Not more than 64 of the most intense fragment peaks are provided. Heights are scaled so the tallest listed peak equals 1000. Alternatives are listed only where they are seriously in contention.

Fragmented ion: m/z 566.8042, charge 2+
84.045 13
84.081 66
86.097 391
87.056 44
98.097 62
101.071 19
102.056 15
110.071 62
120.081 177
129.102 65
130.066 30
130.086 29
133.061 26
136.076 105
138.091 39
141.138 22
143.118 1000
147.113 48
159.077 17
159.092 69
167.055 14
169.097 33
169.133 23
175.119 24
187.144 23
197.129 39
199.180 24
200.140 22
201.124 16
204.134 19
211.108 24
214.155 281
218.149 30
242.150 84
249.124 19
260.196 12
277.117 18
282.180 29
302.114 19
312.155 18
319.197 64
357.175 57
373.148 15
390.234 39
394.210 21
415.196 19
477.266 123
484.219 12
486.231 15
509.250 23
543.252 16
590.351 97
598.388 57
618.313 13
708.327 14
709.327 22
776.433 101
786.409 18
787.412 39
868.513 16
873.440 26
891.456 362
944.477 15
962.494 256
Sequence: (cam)-IADWLSATAK
Confidence: leaning
Identified fragments: 84.081 -> immonium K-NH3; 86.097 -> immonium L/I; 129.102 -> y1-H2O; 130.086 -> y1-NH3; 143.118 -> a1; 147.113 -> y1; 159.077 -> int(SA); 159.092 -> immonium W; 200.140 -> y2-H2O; 201.124 -> y2-NH3; 214.155 -> a2; 218.149 -> y2; 242.150 -> b2; 302.114 -> int(DW); 319.197 -> y3; 357.175 -> b3; 373.148 -> int(ADW); 390.234 -> y4; 415.196 -> int(DWL); 477.266 -> y5; 486.231 -> int(ADWL); 543.252 -> b4; 590.351 -> y6; 776.433 -> y7; 873.440 -> y8-H2O; 891.456 -> y8; 944.477 -> y9-H2O; 962.494 -> y9

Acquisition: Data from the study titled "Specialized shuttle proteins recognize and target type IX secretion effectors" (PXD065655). Species sampled: Flavobacterium johnsoniae. Recorded for this sample: strain: CJ1827 (streptomycin-resistant derivative of ATCC 17061); material: cell lysate; medium: Casitone Yeast Extract (CYE); extract: anti-GFP co-immunoprecipitation after DSSO cross-linking. The sample was digested using trypsin. Recorded on Q Exactive Plus. Charge deconvolution was applied to those fragments whose charge was readable.